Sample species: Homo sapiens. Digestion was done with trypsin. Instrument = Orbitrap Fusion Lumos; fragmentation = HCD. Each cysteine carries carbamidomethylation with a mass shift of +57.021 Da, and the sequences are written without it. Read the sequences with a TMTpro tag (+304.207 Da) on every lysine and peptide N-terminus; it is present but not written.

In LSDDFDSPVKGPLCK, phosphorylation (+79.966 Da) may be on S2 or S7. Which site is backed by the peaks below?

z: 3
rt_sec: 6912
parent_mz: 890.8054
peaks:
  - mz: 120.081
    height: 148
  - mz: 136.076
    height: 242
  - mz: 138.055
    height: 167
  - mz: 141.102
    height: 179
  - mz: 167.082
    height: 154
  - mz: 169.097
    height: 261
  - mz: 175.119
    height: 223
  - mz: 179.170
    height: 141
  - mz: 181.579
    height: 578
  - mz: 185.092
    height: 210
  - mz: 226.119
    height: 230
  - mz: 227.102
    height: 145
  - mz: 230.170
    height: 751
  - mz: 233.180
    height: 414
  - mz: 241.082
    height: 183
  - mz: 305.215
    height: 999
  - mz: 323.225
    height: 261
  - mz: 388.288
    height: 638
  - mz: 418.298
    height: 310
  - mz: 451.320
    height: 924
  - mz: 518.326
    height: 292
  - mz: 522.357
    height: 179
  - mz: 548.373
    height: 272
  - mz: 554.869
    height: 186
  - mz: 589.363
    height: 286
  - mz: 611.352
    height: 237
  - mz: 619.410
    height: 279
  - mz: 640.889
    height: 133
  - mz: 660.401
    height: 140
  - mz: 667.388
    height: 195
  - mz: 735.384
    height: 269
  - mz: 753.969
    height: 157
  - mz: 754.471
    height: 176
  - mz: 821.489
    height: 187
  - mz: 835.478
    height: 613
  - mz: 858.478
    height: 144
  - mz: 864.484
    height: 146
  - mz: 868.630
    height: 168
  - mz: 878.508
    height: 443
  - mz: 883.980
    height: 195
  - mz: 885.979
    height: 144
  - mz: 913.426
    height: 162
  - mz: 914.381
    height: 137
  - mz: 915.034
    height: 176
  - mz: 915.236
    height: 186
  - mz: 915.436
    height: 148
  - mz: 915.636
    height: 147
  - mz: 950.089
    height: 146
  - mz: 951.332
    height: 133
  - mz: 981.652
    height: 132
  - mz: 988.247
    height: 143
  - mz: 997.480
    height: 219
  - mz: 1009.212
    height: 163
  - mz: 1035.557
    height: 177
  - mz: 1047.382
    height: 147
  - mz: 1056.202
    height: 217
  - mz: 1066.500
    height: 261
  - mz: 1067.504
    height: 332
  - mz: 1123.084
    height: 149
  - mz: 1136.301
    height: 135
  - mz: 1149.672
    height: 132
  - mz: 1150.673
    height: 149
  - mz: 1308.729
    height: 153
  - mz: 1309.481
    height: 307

Checked against b4 at 735.384 and b6 at 997.480: S7 fits, no fit for S2. The modification is assigned to S7: LSDDFDS(ph)PVKGPLCK.

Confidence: 99%
Peak identities:
- y1 +K, 451.320
- y2 +C, 611.352
- y4 +PL, 821.489
- y5 +G, 878.508
- y8++ +PVK, 753.969
- b1 +L, 418.298
- b4 +SDD, 735.384
- b6 +FD, 997.480
- y10-H2O++, 885.979
- b7-H3PO4, 1066.500
- F immonium, 120.081
- intact tag, 305.215
- y8++ isotope, 754.471
- b7-H3PO4 isotope, 1067.504